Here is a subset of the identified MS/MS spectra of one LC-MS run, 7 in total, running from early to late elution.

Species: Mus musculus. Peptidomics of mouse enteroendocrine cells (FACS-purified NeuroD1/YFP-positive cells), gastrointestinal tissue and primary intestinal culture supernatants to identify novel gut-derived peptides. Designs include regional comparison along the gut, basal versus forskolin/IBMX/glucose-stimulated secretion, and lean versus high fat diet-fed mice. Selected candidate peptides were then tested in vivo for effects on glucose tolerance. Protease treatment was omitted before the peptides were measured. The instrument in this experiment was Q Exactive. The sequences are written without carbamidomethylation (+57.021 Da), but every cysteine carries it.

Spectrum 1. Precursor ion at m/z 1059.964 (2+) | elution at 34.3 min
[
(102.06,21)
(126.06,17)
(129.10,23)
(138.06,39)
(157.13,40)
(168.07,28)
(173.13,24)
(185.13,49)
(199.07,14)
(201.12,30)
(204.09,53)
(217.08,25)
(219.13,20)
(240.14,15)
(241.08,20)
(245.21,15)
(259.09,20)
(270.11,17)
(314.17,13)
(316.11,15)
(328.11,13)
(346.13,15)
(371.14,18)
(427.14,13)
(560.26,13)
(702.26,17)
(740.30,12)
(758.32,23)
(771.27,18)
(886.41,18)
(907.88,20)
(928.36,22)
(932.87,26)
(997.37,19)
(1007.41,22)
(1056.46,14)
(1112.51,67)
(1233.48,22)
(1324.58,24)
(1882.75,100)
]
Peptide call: LAEGEEEKPEPDGSSEESIS, highly likely
Source protein: Heterochromatin protein 1-binding protein 3 (Hp1bp3, Q3TEA8)
Peak labels:
[
(102.06,21) immonium E
(126.06,17) unknown
(129.10,23) unknown
(138.06,39) unknown
(157.13,40) a2
(168.07,28) unknown
(173.13,24) unknown
(185.13,49) b2
(199.07,14) internal SE-H2O
(201.12,30) y2-H2O
(204.09,53) unknown
(217.08,25) internal SE
(219.13,20) y2
(240.14,15) unknown
(241.08,20) internal EE-H2O
(245.21,15) unknown
(259.09,20) internal EE
(270.11,17) internal PDG
(314.17,13) b3
(316.11,15) internal EGE
(328.11,13) unknown
(346.13,15) internal SEE
(371.14,18) unknown
(427.14,13) unknown
(560.26,13) unknown
(702.26,17) unknown
(740.30,12) b7-H2O
(758.32,23) b7
(771.27,18) unknown
(886.41,18) b8
(907.88,20) unknown
(928.36,22) unknown
(932.87,26) unknown
(997.37,19) unknown
(1007.41,22) y10
(1056.46,14) unknown
(1112.51,67) b10
(1233.48,22) unknown
(1324.58,24) b12
(1882.75,100) b18-H2O
]

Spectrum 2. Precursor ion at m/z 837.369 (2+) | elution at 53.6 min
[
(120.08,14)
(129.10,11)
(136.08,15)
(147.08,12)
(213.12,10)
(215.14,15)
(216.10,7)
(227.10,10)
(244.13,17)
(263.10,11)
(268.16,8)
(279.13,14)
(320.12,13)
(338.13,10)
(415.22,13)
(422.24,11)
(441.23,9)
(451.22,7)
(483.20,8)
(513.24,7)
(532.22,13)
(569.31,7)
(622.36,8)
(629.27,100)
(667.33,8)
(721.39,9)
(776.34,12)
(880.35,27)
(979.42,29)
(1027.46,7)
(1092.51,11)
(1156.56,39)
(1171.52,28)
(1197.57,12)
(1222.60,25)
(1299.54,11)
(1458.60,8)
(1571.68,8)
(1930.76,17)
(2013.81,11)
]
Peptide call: QSTCPPVQFPPCQQ, highly likely
Source protein: Small proline-rich protein 2A1 (Sprr2a1, Q9CQK8)
Peak labels:
[
(120.08,14) immonium F
(129.10,11) unknown
(136.08,15) unknown
(147.08,12) y1
(213.12,10) unknown
(215.14,15) unknown
(216.10,7) b2
(227.10,10) unknown
(244.13,17) unknown
(263.10,11) unknown
(268.16,8) unknown
(279.13,14) unknown
(320.12,13) unknown
(338.13,10) unknown
(415.22,13) unknown
(422.24,11) internal PPVQ
(441.23,9) unknown
(451.22,7) unknown
(483.20,8) internal PPCQ
(513.24,7) unknown
(532.22,13) y4
(569.31,7) internal PPVQF
(622.36,8) unknown
(629.27,100) y5
(667.33,8) unknown
(721.39,9) unknown
(776.34,12) y6
(880.35,27) unknown
(979.42,29) unknown
(1027.46,7) b9-H2O
(1092.51,11) unknown
(1156.56,39) unknown
(1171.52,28) unknown
(1197.57,12) y10
(1222.60,25) unknown
(1299.54,11) unknown
(1458.60,8) unknown
(1571.68,8) unknown
(1930.76,17) unknown
(2013.81,11) unknown
]

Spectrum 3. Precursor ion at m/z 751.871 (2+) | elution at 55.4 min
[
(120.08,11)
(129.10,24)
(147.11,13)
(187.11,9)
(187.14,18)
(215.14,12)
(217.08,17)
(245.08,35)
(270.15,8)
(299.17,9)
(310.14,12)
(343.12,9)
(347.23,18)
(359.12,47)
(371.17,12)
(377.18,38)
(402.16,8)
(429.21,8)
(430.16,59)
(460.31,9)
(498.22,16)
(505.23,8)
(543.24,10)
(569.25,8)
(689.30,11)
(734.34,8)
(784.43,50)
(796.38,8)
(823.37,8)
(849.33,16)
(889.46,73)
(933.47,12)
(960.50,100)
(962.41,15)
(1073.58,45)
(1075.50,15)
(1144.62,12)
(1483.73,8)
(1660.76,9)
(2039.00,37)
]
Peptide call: DENALAGNEELTVK, almost certain
Source protein: Endoplasmin (Hsp90b1, P08113)
Peak labels:
[
(120.08,11) unknown
(129.10,24) y1-H2O
(147.11,13) y1
(187.11,9) unknown
(187.14,18) internal LT-CO
(215.14,12) internal LT
(217.08,17) a2
(245.08,35) b2
(270.15,8) unknown
(299.17,9) internal NAL
(310.14,12) unknown
(343.12,9) unknown
(347.23,18) y3
(359.12,47) b3
(371.17,12) unknown
(377.18,38) unknown
(402.16,8) a4
(429.21,8) unknown
(430.16,59) b4
(460.31,9) y4
(498.22,16) unknown
(505.23,8) unknown
(543.24,10) b5
(569.25,8) unknown
(689.30,11) unknown
(734.34,8) unknown
(784.43,50) unknown
(796.38,8) unknown
(823.37,8) unknown
(849.33,16) unknown
(889.46,73) y8
(933.47,12) unknown
(960.50,100) y9
(962.41,15) unknown
(1073.58,45) y10
(1075.50,15) unknown
(1144.62,12) y11
(1483.73,8) unknown
(1660.76,9) unknown
(2039.00,37) unknown
]

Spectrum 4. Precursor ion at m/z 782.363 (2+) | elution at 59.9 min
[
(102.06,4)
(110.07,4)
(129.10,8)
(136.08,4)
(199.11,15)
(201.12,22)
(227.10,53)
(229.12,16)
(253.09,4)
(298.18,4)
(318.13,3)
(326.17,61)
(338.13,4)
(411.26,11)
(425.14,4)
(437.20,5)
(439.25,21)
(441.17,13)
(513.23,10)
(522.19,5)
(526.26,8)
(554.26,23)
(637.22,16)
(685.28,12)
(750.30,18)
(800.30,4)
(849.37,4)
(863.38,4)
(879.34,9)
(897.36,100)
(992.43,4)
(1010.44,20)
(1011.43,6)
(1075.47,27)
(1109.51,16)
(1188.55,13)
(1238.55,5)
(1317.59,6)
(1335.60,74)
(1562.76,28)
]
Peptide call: VEPEVLPDGDHDLE, almost certain
Source protein: Fructose-bisphosphate aldolase B (Aldob, Q91Y97)
Peak labels:
[
(102.06,4) immonium E
(110.07,4) immonium H
(129.10,8) unknown
(136.08,4) unknown
(199.11,15) internal EP-CO
(201.12,22) a2
(227.10,53) internal EP
(229.12,16) b2
(253.09,4) internal DH
(298.18,4) a3
(318.13,3) unknown
(326.17,61) b3
(338.13,4) unknown
(411.26,11) unknown
(425.14,4) internal DGDH
(437.20,5) b4-H2O
(439.25,21) internal PEVL
(441.17,13) unknown
(513.23,10) y4
(522.19,5) internal PDGDH
(526.26,8) unknown
(554.26,23) unknown
(637.22,16) internal PDGDHD
(685.28,12) y6
(750.30,18) unknown
(800.30,4) y7
(849.37,4) unknown
(863.38,4) unknown
(879.34,9) y8-H2O
(897.36,100) y8
(992.43,4) y9-H2O
(1010.44,20) y9
(1011.43,6) unknown
(1075.47,27) unknown
(1109.51,16) y10
(1188.55,13) b11
(1238.55,5) y11
(1317.59,6) y12-H2O
(1335.60,74) y12
(1562.76,28) unknown
]

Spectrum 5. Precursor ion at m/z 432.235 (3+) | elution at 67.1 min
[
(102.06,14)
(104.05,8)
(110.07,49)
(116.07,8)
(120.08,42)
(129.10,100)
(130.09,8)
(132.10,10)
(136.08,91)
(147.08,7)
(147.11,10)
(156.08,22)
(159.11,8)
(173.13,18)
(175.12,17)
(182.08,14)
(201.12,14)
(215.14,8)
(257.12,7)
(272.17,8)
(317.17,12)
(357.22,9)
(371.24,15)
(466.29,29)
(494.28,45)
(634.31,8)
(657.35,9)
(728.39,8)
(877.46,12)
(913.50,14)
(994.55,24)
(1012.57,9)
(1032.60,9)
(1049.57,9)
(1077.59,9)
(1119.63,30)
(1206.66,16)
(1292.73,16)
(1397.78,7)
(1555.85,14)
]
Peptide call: RISHYAGKVTY, almost certain
Source protein: Unconventional myosin-Ia (Myo1a, O88329)
Peak labels:
[
(102.06,14) unknown
(104.05,8) unknown
(110.07,49) immonium H
(116.07,8) unknown
(120.08,42) unknown
(129.10,100) unknown
(130.09,8) unknown
(132.10,10) unknown
(136.08,91) immonium Y
(147.08,7) unknown
(147.11,10) unknown
(156.08,22) unknown
(159.11,8) unknown
(173.13,18) unknown
(175.12,17) unknown
(182.08,14) y1
(201.12,14) unknown
(215.14,8) unknown
(257.12,7) unknown
(272.17,8) unknown
(317.17,12) unknown
(357.22,9) b3
(371.24,15) unknown
(466.29,29) a4
(494.28,45) b4
(634.31,8) unknown
(657.35,9) b5
(728.39,8) b6
(877.46,12) unknown
(913.50,14) b8
(994.55,24) b9-H2O
(1012.57,9) b9
(1032.60,9) unknown
(1049.57,9) unknown
(1077.59,9) unknown
(1119.63,30) unknown
(1206.66,16) unknown
(1292.73,16) unknown
(1397.78,7) unknown
(1555.85,14) unknown
]

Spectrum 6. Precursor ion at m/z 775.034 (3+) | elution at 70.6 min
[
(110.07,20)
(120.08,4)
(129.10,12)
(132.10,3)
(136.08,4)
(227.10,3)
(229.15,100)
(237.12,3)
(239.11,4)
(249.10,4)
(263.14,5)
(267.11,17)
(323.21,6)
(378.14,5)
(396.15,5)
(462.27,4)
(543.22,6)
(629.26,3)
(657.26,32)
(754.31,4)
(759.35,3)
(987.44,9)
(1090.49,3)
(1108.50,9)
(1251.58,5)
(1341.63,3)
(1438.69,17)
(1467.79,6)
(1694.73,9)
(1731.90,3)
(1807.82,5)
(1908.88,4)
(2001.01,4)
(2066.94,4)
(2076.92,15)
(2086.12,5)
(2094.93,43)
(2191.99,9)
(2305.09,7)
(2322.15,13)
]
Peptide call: HEEFNPPKEPMKDDITGEPL, almost certain
Source protein: Adenylate kinase 2, mitochondrial (Ak2, Q9WTP6)
Peak labels:
[
(110.07,20) immonium H
(120.08,4) immonium F
(129.10,12) unknown
(132.10,3) y1
(136.08,4) unknown
(227.10,3) internal EP
(229.15,100) y2
(237.12,3) unknown
(239.11,4) a2
(249.10,4) b2-H2O
(263.14,5) unknown
(267.11,17) b2
(323.21,6) internal PPK
(378.14,5) b3-H2O
(396.15,5) b3
(462.27,4) unknown
(543.22,6) b4
(629.26,3) unknown
(657.26,32) b5
(754.31,4) b6
(759.35,3) unknown
(987.44,9) unknown
(1090.49,3) b9-H2O
(1108.50,9) b9
(1251.58,5) unknown
(1341.63,3) unknown
(1438.69,17) unknown
(1467.79,6) unknown
(1694.73,9) b14
(1731.90,3) unknown
(1807.82,5) b15
(1908.88,4) b16
(2001.01,4) unknown
(2066.94,4) a18
(2076.92,15) b18-H2O
(2086.12,5) unknown
(2094.93,43) b18
(2191.99,9) b19
(2305.09,7) unknown
(2322.15,13) unknown
]

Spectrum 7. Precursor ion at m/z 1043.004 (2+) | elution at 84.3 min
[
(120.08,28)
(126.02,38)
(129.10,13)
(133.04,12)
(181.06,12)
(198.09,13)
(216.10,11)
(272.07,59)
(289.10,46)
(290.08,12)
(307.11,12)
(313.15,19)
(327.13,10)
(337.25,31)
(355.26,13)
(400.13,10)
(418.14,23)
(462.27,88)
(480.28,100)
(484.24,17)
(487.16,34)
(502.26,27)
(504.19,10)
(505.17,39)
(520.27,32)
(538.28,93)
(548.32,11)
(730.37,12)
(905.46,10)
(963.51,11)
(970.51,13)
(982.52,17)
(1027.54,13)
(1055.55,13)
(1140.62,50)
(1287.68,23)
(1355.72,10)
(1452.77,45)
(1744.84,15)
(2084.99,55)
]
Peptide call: [Acetyl]-SCQSQPSLLHKYMGIFF, highly likely
Source protein: Sulfotransferase (Sult6b2, B7ZWN4)
Peak labels:
[
(120.08,28) immonium F
(126.02,38) unknown
(129.10,13) unknown
(133.04,12) immonium C(cam)
(181.06,12) unknown
(198.09,13) unknown
(216.10,11) unknown
(272.07,59) b2-H2O
(289.10,46) unknown
(290.08,12) b2
(307.11,12) unknown
(313.15,19) y2
(327.13,10) unknown
(337.25,31) unknown
(355.26,13) unknown
(400.13,10) b3-H2O
(418.14,23) b3
(462.27,88) unknown
(480.28,100) unknown
(484.24,17) unknown
(487.16,34) b4-H2O
(502.26,27) unknown
(504.19,10) internal CQSQ
(505.17,39) b4
(520.27,32) unknown
(538.28,93) unknown
(548.32,11) internal PSLLH
(730.37,12) unknown
(905.46,10) y7
(963.51,11) unknown
(970.51,13) unknown
(982.52,17) unknown
(1027.54,13) unknown
(1055.55,13) unknown
(1140.62,50) unknown
(1287.68,23) unknown
(1355.72,10) y11
(1452.77,45) y12
(1744.84,15) unknown
(2084.99,55) precursor
]